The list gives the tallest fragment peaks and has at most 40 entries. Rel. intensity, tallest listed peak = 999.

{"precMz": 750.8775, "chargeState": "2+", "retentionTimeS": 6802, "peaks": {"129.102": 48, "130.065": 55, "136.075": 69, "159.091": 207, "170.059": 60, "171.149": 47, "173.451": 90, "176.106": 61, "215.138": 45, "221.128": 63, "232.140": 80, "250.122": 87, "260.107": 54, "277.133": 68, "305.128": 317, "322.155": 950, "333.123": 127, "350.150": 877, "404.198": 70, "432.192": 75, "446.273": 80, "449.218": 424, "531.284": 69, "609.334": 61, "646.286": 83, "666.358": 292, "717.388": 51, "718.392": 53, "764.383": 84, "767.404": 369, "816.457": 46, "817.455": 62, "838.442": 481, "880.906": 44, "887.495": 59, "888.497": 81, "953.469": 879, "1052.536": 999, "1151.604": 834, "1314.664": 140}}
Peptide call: WYVVDATGYTLGR
Reliability: 99%
Runners-up: none in contention
Mods: none | Elemental formula: C70H101N17O20 | Calculated monoisotopic mass: 1499.7409 Da | Bonds covered: 10 of 12 | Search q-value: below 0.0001 | Precursor neutral mass: 1499.740 Da | Stretches of unproven order: T10-L11, G12-R13
Peak labels: {"y(10)": 1052.536, "a(2)": 322.155, "y(9)": 953.469, "b(2)": 350.150, "y(11)": 1151.604, "y(8)": 838.442, "b(3)": 449.218, "y(7)": 767.404, "y(6)": 666.358, "imm(W)": 159.091, "y(12)": 1314.664, "y(4)": 446.273, "y(2)": 232.140, "imm(Y)": 136.075, "y(5)": 609.334, "internal-TL": 215.138}

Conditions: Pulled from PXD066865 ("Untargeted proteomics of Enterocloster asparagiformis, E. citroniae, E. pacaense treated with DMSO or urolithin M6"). Sample conditions: material: cell lysate; treatment: vehicle (DMSO); time: 4 h. The digestion used trypsin. Mass spectrometer: Orbitrap Fusion.